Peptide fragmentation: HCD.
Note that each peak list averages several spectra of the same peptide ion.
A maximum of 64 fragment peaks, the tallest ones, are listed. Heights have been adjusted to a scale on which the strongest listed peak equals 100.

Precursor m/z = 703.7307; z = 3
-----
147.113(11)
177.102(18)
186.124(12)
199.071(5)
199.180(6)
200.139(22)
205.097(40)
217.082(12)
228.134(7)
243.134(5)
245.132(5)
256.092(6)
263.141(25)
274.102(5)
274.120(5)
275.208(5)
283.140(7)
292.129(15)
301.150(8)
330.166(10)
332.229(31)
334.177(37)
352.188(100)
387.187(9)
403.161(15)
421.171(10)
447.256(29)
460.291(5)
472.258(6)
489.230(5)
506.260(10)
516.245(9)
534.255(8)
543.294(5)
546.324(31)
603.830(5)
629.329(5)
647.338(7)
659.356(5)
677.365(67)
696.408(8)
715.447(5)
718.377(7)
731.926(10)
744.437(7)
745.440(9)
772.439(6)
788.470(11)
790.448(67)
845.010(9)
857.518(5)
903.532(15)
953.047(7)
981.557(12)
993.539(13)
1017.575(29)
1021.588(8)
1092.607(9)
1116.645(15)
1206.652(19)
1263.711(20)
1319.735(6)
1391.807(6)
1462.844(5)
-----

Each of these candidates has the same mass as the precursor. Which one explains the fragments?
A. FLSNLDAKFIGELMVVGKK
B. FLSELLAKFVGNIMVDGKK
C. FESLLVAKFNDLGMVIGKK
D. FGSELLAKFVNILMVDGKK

D fits best. Matched b and y fragment ions: 7 for A, 9 for B, 4 for C and 30 for D.

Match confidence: 99%
Fragment ions: 147.113 (y1); 177.102 (a2); 186.124 (int(GK)); 199.071 (int(SE-H2O)); 200.139 (int(AK)); 205.097 (b2); 217.082 (int(SE)); 228.134 (int(NI)); 243.134 (int(EL)); 245.132 (int(LM)); 256.092 (int(GSE-H2O)); 274.102 (int(GSE)); 274.120 (b3-H2O); 275.208 (y2); 292.129 (b3); 301.150 (int(DGK)); 330.166 (int(SEL)); 332.229 (y3); 387.187 (int(GSEL)); 403.161 (b4-H2O); 421.171 (b4); 447.256 (y4); 460.291 (int(LAKF)); 472.258 (int(NILM)); 506.260 (a5); 516.245 (b5-H2O); 534.255 (b5); 546.324 (y5); 603.830 (b11++); 629.329 (b6-H2O); 647.338 (b6); 659.356 (y6-H2O); 677.365 (y6); 696.408 (y12++); 718.377 (b7); 731.926 (y13++); 772.439 (y7-H2O); 788.470 (y14++); 790.448 (y7); 845.010 (y15++); 903.532 (y8); 953.047 (y17++); 981.557 (y18++); 993.539 (b9); 1017.575 (y9); 1092.607 (b10); 1116.645 (y10); 1206.652 (b11); 1263.711 (y11); 1319.735 (b12); 1391.807 (y12); 1462.844 (y13)